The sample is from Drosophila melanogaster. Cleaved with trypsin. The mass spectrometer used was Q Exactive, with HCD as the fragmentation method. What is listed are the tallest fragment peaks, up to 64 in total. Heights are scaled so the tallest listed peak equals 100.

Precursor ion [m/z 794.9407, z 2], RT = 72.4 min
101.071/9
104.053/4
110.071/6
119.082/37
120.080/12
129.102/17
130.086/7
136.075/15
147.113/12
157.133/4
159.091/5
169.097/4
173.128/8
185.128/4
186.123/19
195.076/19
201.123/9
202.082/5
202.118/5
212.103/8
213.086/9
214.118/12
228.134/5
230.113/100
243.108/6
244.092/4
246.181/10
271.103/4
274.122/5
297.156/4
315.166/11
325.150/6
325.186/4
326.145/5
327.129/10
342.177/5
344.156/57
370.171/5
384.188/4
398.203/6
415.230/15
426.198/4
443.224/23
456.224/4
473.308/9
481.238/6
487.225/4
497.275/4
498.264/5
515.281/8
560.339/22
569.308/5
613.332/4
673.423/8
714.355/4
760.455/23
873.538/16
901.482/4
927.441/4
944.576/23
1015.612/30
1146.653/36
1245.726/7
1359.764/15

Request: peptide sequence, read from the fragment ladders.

Precursor at m/z 794.9407 and 2+, hence neutral mass 1587.867 Da.

y ladder, starting at 19.018 for water plus a proton, read from the C-terminus:
y1 147.113: +128.095 = K
y2 246.181: +99.068 = V
y4 473.308: +227.127 = a mass that would fit A + R, or L/I + N, or Q + V
y5 560.339: +87.031 = S
y6 673.423: +113.084 = L/I
y7 760.455: +87.032 = S
y8 873.538: +113.083 = L/I
y9 944.576: +71.038 = A
y10 1015.612: +71.036 = A
y11 1146.653: +131.041 = M
y12 1245.726: +99.073 = V
y13 1359.764: +114.038 = N
Difference between MH+ and the last y ion: 229.11 = a mass that would fit Q + T

b ions: N-terminus first, starting mass one proton (1.007):
b2 230.113: +229.106 = a mass that would fit Q + T
b3 344.156: +114.043 = N
b4 443.224: +99.068 = V

That gives (229.106 Da)NVMAALSLS(227.127 Da)VK; these steps do not settle the rest. I and L are not distinguished.

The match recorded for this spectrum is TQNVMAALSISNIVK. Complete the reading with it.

Gap 229.106 -> TQ (229.106)
Gap 227.127 -> NI (227.127)
Calculated mass 1587.865 Da; observed 1587.867 Da.

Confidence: firm
Labelled peaks: y1 147.113 | y2 246.181 | y4 473.308 | y5 560.339 | y6 673.423 | y7 760.455 | y8 873.538 | y9 944.576 | y10 1015.612 | y11 1146.653 | y12 1245.726 | y13 1359.764 | b2 230.113 | b3 344.156 | b4 443.224 | y1-H2O 129.102 | y1-NH3 130.086 | b2-H2O 212.103 | b2-NH3 213.086 | b3-H2O 326.145 | b3-NH3 327.129 | b4-NH3 426.198 | a2 202.118 | a4 415.230 | int. AL-CO 157.133 | int. LS-CO 173.128 | int. AL 185.128 | int. NV-CO 186.123 | int. LS 201.123 | int. SN 202.082 | int. NV 214.118 | int. NI 228.134 | int. QN 243.108 | int. MAA 274.122 | int. ISN-H2O 297.156 | int. ISN 315.166 | int. QNV 342.177 | Q immonium 101.071 | M immonium 104.053